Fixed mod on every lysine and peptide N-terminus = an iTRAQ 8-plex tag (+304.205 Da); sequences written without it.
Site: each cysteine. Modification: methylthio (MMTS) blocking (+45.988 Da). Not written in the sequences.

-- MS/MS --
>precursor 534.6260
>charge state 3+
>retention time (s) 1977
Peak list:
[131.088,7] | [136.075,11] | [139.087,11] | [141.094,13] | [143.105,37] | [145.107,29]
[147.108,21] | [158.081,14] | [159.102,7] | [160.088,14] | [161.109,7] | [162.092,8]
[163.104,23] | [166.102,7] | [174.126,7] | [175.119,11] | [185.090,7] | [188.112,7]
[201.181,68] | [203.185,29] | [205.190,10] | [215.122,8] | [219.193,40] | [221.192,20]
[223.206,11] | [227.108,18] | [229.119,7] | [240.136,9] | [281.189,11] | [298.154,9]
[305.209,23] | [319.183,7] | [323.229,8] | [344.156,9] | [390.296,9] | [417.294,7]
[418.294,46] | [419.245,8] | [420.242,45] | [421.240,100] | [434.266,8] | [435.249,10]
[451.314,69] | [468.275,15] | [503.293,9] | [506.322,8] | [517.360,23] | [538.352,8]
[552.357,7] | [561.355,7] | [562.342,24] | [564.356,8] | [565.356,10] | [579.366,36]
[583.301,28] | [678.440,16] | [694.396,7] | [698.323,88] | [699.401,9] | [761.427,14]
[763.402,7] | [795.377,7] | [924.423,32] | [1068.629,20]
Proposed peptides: {"YDDPEVQK": "near certain, 99%"}
Modified residues: only the fixed ones | Molecular formula: C57[13C]14H112N16[15N]2O23 | Bond coverage: 7 of 7 | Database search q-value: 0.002 | Protein: Stress-70 protein, mitochondrial (HSPA9, P38646) | Location: 128-135 | Protein's organism: Homo sapiens
What each peak is:
Imm-Y: 136.075
cleaved tag: 305.209
y_1: 451.314
b_1: 468.275
y_2-NH3: 562.342
y_2: 579.366
b_2: 583.301
y_3: 678.440
b_3: 698.323
b_4: 795.377
b_5: 924.423

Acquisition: Source organism: Homo sapiens. Experimental condition: strain: Calu-3; material: cells. The protease here was trypsin. Instrument used: TripleTOF 5600.